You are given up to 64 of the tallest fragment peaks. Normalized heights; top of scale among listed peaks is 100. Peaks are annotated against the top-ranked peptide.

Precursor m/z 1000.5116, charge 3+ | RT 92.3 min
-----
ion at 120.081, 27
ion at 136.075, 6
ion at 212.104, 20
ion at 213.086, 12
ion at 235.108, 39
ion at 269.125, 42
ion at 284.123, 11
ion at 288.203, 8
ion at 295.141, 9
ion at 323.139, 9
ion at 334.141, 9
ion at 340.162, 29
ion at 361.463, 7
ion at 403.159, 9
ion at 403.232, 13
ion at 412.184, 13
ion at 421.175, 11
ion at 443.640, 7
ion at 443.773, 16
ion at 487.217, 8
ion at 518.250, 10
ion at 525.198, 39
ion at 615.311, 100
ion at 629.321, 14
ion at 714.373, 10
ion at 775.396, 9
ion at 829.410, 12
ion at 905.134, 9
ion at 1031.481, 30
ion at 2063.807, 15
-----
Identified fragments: 120.08 imm(F), 212.10 internal PN, 213.09 internal PD, 235.11 a2+, 269.13 internal PNG, 284.12 internal PDA, 334.14 b3+, 340.16 internal PNGA, 403.16 b4-H2O+, 403.23 y4+, 412.18 internal PDAQ, 421.18 b4+, 518.25 y5+, 615.31 y6+, 629.32 b6-H2O+, 714.37 y7+, 775.40 b7+, 829.41 y8+, 1031.48 y10+
Possible sequences:
- DFASLLQDTDILALPNGAIMADVPDAQGK, 90%
Elemental formula: C131H211N33O45S
Theoretical neutral mass: 2998.4958 Da
Cleavages seen: 9 of 28
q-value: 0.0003

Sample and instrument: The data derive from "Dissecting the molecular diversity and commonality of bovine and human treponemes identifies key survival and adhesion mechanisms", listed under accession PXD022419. Sample conditions: material: cell pellet. Protease: trypsin. The mass spectrometer was Q Exactive.